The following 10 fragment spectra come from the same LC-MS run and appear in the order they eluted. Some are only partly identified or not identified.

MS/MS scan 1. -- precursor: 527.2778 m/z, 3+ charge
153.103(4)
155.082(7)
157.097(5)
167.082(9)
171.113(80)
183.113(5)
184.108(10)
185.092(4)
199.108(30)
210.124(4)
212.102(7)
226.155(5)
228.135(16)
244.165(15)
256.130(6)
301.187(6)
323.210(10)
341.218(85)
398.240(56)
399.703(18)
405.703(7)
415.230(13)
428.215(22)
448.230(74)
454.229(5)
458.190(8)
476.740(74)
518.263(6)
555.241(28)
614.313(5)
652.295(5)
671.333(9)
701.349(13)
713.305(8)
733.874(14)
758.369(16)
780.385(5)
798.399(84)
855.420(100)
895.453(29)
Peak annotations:
415.230 y_5
733.874 y_14++
171.113 b_2 +IG
153.103 b_2-H2O
Proposed peptide: IGSTENLKH(+57.02)QPGGGK
P(correct): 0.15
Could also be: IGSTENLK(+57.02)HQPGGGK (0.10); IGSTE(+57.02)NLKHQPGGGK (0.10)

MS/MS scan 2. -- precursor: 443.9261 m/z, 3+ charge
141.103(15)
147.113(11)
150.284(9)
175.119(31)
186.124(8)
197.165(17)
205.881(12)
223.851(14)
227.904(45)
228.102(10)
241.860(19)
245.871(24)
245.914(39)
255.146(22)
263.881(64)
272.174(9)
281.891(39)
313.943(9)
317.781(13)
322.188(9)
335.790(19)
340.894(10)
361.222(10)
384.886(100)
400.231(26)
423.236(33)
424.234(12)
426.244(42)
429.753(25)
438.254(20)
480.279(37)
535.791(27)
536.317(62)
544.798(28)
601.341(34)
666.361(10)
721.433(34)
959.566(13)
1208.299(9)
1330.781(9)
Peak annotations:
175.119 y_1 +R
322.188 y_2 +F
423.236 y_3 +T
536.317 y_4 +L
721.433 y_5 +K(+57.02)
361.222 y_5++
429.753 y_6++ +H
480.279 y_7++ +T
544.798 y_8++ +E
601.341 y_9++ +I
535.791 y_8-H2O++
438.254 p-NH3+++
424.234 internal THK(+57.02)
Proposed peptide: KIETHK(+57.02)LTFR
P(correct): 0.70

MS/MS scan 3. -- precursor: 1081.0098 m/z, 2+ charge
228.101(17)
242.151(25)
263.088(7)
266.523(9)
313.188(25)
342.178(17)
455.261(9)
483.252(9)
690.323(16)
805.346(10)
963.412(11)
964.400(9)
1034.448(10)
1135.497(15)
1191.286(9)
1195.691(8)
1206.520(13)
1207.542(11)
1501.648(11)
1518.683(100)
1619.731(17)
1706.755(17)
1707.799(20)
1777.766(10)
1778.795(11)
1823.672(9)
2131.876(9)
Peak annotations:
690.323 y_6
805.346 y_7 +D
963.412 y_9 +AS
1034.448 y_10 +A
1135.497 y_11 +T
1206.520 y_12 +A
1518.683 y_15 +PTN
1619.731 y_16 +T
1706.755 y_17 +S
1777.766 y_18 +A
242.151 b_2 +IQ
313.188 b_3 +A
455.261 b_5 +AA
1501.648 y_15-NH3
342.178 internal QAAA
Proposed peptide: IQAAASTPTNATAASDANTGD(+57.02)R
P(correct): 0.65

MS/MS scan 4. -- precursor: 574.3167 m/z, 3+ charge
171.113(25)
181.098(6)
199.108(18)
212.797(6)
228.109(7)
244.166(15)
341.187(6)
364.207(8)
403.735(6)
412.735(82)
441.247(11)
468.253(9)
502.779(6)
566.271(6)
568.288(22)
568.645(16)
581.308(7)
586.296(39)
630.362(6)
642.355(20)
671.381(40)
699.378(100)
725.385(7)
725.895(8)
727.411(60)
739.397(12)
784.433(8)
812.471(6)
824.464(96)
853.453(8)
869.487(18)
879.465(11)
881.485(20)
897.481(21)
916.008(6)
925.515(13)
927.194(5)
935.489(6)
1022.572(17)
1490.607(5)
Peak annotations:
244.166 y_2 +PK
630.362 y_5 +TRE
727.411 y_6 +P
364.207 y_6++
824.464 y_7 +P
412.735 y_7++
925.515 y_8 +T
1022.572 y_9 +P
586.296 b_5
699.378 b_6 +L
897.481 b_8 +PT
739.397 b_13++
403.735 y_7-H2O++
502.779 y_9-H2O++
568.288 b_5-H2O
341.187 b_6-H2O++
879.465 b_8-H2O
671.381 a_6
869.487 a_8
568.645 p-NH3+++
171.113 internal TP-CO
181.098 internal TP-H2O
199.108 internal TP
581.308 internal PPTRE
Proposed peptide: (+57.02)-SRTPSLPTPPTREPK
P(correct): 0.70

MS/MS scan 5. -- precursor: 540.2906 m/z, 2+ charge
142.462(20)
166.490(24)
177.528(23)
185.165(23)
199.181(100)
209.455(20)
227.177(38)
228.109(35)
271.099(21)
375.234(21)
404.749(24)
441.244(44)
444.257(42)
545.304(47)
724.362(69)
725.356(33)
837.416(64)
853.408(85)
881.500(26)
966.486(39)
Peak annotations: -
Proposed peptide: no confident match

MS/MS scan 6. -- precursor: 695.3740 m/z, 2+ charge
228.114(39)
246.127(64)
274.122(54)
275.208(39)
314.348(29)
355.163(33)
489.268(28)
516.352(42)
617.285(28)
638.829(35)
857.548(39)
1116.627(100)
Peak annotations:
275.208 y_2 +KK
857.548 y_8
1116.627 y_10 +D(+57.02)S
638.829 y_11++ +C(+57.02)
274.122 b_2 +LC(+57.02)
246.127 a_2
Proposed peptide: LC(+57.02)D(+57.02)SGELVAIKK
P(correct): 0.30
Could also be: LC(+57.02)DSGELVAIK(+57.02)K (0.05)

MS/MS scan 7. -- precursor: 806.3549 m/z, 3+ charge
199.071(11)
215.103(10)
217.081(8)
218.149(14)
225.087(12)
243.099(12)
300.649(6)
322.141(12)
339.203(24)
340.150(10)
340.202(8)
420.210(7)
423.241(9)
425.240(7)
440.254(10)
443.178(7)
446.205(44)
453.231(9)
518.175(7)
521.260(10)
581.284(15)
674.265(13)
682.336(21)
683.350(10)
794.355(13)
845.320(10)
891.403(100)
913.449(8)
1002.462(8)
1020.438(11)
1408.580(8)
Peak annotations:
218.149 y_2 +AK
420.210 y_4 +SD
521.260 y_5 +T
794.355 y_8 +GSE
891.403 y_9 +P
446.205 y_9++
1020.438 y_10 +E
1408.580 y_14
243.099 b_2 +(+26.02)-ES
340.150 b_3 +P
453.231 b_4 +L
581.284 b_5 +Q
682.336 b_6 +T
225.087 b_2-H2O
322.141 b_3-H2O
215.103 a_2
425.240 a_4
199.071 internal SE-H2O
217.081 internal SE
339.203 internal PLQ
443.178 internal PTED
Proposed peptide: (+26.02)-ESPLQTPTEDGSEEPGSETSDAK
P(correct): 0.90
Modified residues: an acetaldehyde adduct on the N-terminus | Species: Homo sapiens

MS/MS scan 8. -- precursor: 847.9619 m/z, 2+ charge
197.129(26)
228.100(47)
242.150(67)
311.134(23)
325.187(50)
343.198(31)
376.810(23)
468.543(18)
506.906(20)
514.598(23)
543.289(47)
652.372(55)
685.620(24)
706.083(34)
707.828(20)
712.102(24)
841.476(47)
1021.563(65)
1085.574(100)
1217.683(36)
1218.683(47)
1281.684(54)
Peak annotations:
841.476 y_7
1085.574 y_9 +PM(+15.99)
543.289 y_9++
1281.684 y_11 +PV
242.150 b_2 +LQ
343.198 b_3 +T
1021.563 y_9-CH4SO
1217.683 y_11-CH4SO
325.187 b_3-H2O
197.129 internal PV
1218.683 y_11-CH4SO isotope
Proposed peptide: LQTAPVPM(+15.99)PDLK(+27.99)NVK
P(correct): 0.30
Could also be: LQTAPVPM(+15.99)PDLKNVK(+27.99) (0.05)

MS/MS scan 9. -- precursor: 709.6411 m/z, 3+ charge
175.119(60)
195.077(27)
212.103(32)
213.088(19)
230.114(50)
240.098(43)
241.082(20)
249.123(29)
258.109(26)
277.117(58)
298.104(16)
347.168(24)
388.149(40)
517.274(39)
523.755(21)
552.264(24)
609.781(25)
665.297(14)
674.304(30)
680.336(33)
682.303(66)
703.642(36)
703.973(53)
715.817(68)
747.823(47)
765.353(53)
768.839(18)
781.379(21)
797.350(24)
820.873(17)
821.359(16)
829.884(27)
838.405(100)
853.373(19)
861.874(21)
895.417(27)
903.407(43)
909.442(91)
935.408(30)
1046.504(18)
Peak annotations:
175.119 y_1 +R
347.168 y_3 +GD
517.274 y_5 +GL
680.336 y_6 +Y
781.379 y_7 +T
838.405 y_8 +G
909.442 y_9 +A
1046.504 y_10 +H
523.755 y_10++
609.781 y_11++ +D(+57.02)
674.304 y_12++ +E
747.823 y_13++ +M(+15.99)
797.350 y_14++ +V
861.874 y_15++ +E
935.408 y_16++ +F
258.109 b_2 +QE
665.297 y_12-H2O++
715.817 y_13-CH4SO++
765.353 y_14-CH4SO++
903.407 y_16-CH4SO++
240.098 b_2-H2O
241.082 b_2-NH3
388.149 b_3-NH3
230.114 a_2
703.642 p-H2O+++
703.973 p-NH3+++
249.123 internal EF-CO
277.117 internal EF
Proposed peptide: QEFEVM(+15.99)ED(+57.02)HAGTYGLGDR
P(correct): 0.60
Could also be: QEFEVM(+15.99)E(+57.02)DHAGTYGLGDR (0.05); QEFEVM(+15.99)EDH(+57.02)AGTYGLGDR (0.05)

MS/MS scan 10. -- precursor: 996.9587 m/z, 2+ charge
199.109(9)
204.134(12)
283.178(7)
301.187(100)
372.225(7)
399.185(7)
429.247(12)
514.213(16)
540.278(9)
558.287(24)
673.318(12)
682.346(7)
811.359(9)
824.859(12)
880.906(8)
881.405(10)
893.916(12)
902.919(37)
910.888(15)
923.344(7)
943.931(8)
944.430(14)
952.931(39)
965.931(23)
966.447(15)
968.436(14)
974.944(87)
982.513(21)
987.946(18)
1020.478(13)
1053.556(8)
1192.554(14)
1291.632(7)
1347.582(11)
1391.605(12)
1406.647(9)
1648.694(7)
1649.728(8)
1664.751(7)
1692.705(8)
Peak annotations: -
Proposed peptide: no confident match

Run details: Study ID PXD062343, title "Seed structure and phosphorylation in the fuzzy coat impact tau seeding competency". The sample derives from Homo sapiens. The protease here was trypsin. Fragment spectra were generated by HCD and measured on Orbitrap Exploris 480.